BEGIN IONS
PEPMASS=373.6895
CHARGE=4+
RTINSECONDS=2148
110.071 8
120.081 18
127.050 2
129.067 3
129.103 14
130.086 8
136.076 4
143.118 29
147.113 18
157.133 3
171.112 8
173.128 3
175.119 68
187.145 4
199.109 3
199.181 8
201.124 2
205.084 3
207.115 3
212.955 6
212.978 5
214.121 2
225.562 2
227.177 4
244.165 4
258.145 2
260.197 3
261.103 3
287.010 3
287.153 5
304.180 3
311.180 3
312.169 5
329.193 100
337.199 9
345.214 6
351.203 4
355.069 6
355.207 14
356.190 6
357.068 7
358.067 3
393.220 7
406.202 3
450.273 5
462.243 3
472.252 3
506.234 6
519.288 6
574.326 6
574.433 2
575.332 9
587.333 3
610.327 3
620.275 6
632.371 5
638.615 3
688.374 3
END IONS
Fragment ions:
y1 +K: 147.113
y3 +GF: 351.203
y4 +V: 450.273
y5 +H: 587.333
y6 +T: 688.374
y7(2+) +P: 393.220
b2 +FR: 304.180
b4 +SD: 506.234
b5 +N: 620.275
y1-H2O: 129.103
y1-NH3: 130.086
b2-NH3: 287.153
H immonium: 110.071
F immonium: 120.081
ID: FRSDNSPTHVGFK, firm, 99%
Mods: none; Calculated monoisotopic mass: 1490.7266 Da; Mass error: +1.5 ppm; Intensity explained: 22%; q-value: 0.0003; Source protein: Cubilin (CUBN, F1MKV7); Position in protein: 2313-2325; Precursor neutral mass: 1490.729 Da; Order taken from the database: F1-R2, S3-D4, G11-F12

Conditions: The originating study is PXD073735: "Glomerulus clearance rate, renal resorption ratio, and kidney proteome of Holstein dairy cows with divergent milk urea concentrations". Sample origin: Bos taurus. The sample: strain: German Holstein; material: kidney cortex and medulla; medium: total mixed ration, 15% crude protein. The digest was prepared with trypsin. MS/MS acquired on Q Exactive HF.